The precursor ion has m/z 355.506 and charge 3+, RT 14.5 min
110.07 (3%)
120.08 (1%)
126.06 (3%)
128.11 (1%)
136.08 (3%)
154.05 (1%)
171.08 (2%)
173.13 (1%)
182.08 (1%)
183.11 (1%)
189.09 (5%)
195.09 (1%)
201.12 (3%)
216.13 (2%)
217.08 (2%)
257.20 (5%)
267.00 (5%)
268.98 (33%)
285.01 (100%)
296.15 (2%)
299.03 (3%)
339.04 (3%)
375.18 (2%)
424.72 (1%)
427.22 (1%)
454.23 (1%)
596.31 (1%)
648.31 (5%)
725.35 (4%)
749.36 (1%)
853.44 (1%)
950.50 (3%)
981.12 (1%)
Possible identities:
* SEVTGHSKGY: 90%
PTMs: none; Calculated mass: 1063.4934 Da; Protein match: Ribonucleoprotein PTB-binding 2 (RAVER2, Q9HCJ3); Observed mass: 1063.496 Da; Stretches of unproven order: S1-E2, S7-G9
Fragment matches:
110.07 (3%) imm(H)
120.08 (1%) ?
126.06 (3%) ?
128.11 (1%) ?
136.08 (3%) imm(Y)
154.05 (1%) ?
171.08 (2%) ?
173.13 (1%) ?
182.08 (1%) y1
183.11 (1%) ?
189.09 (5%) a2
195.09 (1%) ?
201.12 (3%) ?
216.13 (2%) ?
217.08 (2%) b2
257.20 (5%) ?
267.00 (5%) ?
268.98 (33%) ?
285.01 (100%) ?
296.15 (2%) y5^2
299.03 (3%) ?
339.04 (3%) ?
375.18 (2%) y7^2
424.72 (1%) y8^2
427.22 (1%) ?
454.23 (1%) y4
596.31 (1%) ?
648.31 (5%) y6
725.35 (4%) ?
749.36 (1%) y7
853.44 (1%) ?
950.50 (3%) ?
981.12 (1%) ?

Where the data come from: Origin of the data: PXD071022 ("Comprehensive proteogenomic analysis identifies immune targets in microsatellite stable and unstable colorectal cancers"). Derived from Homo sapiens. Recorded for this sample: material: primary tumor tissue (colon); clinical group: colorectal signet ring cell carcinoma; extract: HLA class I peptides (W6/32 immunoprecipitation). The peptides under study were measured in the absence of a protease digestion step. Mass spectrometer: Orbitrap Ascend.